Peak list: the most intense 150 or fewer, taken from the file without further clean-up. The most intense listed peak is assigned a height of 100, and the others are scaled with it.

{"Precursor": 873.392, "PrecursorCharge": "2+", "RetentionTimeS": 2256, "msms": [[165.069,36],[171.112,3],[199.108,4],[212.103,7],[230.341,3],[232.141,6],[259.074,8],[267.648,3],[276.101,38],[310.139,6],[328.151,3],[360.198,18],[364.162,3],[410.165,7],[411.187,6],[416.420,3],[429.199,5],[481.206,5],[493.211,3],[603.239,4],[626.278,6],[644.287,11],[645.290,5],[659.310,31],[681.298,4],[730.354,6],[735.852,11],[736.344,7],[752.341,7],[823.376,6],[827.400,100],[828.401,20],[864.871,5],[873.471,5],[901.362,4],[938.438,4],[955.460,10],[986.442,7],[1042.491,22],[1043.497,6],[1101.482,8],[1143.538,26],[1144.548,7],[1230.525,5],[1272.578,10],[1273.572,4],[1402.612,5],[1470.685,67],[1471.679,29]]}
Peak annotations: 171.112 -> internal PT-CO | 199.108 -> internal PT | 212.103 -> b2-CH4SO+ | 232.141 -> y2+ | 259.074 -> b2-NH3+ | 276.101 -> b2+ | 310.139 -> internal PTE-H2O | 328.151 -> internal PTE | 360.198 -> y3+ | 429.199 -> internal PTET | 603.239 -> b5+ | 644.287 -> internal PTETSQ | 645.290 -> internal PTETSQ iso1 | 659.310 -> y6+ | 730.354 -> y7+ | 735.852 -> y14++ | 827.400 -> y8+ | 828.401 -> y8+ iso1 | 864.871 -> precursor-NH3++ | 901.362 -> b8-H2O+ | 938.438 -> y9-NH3+ | 955.460 -> y9+ | 1042.491 -> y10+ | 1043.497 -> y10+ iso1 | 1143.538 -> y11+ | 1144.548 -> y11+ iso1 | 1272.578 -> y12+ | 1273.572 -> y12+ iso1 | 1470.685 -> y14+ | 1471.679 -> y14+ iso1
Ranked matches:
#1 M(ox)QPTETSQPAPSDQGR, 99%
Molecular formula: C69H112N22O29S; Theoretical neutral mass: 1744.7686 Da; Share of listed intensity explained: 79%; Cleavages seen: 10 of 15; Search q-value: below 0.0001; Stretches of unproven order: M1-Q2, P3-T4, P11-D13, G15-R16

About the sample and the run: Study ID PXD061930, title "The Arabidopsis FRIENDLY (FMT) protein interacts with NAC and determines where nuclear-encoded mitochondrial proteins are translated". Sampled organism(s): Arabidopsis thaliana. The study asks which proteins are near the Arabidopsis FRIENDLY (FMT) protein during translation, using TurboID proximity labelling. Seedlings expressing Turbo-FMT or the Turbo-YFP control were labelled with biotin, with or without prior cycloheximide to block translation. Biotinylated proteins were purified and identified by LC-MS/MS. Recorded for this sample: material: seedlings; time: 8 days growth, 6 h biotin labelling; medium: liquid medium; extract: streptavidin-purified biotinylated proteins, on-bead trypsin digest. Protease: trypsin. Acquired on Q Exactive Plus.